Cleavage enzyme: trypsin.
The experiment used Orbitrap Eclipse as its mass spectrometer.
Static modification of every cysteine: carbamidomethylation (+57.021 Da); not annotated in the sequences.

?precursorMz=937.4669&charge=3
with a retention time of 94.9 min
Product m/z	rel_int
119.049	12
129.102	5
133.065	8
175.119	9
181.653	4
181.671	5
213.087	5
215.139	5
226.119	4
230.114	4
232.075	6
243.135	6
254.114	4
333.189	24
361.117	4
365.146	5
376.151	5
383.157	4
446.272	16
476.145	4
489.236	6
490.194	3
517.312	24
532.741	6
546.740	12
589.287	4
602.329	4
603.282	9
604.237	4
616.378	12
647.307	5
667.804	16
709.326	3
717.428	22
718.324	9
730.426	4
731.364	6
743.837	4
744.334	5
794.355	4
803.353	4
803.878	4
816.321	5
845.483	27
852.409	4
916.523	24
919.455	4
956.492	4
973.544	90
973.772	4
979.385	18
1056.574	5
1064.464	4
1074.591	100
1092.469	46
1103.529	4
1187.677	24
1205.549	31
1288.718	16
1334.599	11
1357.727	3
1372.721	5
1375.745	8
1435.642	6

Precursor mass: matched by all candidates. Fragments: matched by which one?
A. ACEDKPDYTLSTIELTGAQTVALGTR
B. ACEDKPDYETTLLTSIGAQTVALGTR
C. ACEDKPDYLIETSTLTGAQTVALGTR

Candidate C: ACEDKPDYLIETSTLTGAQTVALGTR.

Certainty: high, 99%
Assignments: y11 = 1074.591 | y10 = 973.544 | b9 = 1092.469 | b10 = 1205.549 | y8 = 845.483 | y12 = 1187.677 | y3 = 333.189 | y5 = 517.312 | y9 = 916.523 | y7 = 717.428 | b8 = 979.385 | y4 = 446.272 | b11^2+ = 667.804 | y13 = 1288.718 | b9^2+ = 546.740 | y6 = 616.378 | b11 = 1334.599 | b12^2+ = 718.324 | y1 = 175.119 | b10^2+ = 603.282 | y14 = 1375.745 | b2 = 232.075 | int. PDYL = 489.236 | int. PDYLIE = 731.364 | b12 = 1435.642 | int. IE = 243.135 | y11-18 = 1056.574 | b7 = 816.321 | int. PDY = 376.151 | int. TL = 215.139 | int. PD = 213.087 | b4 = 476.145 | b5 = 604.237 | b14-18^2+ = 803.353 | b3 = 361.117 | int. QT = 230.114 | b12-18^2+ = 709.326 | b8^2+ = 490.194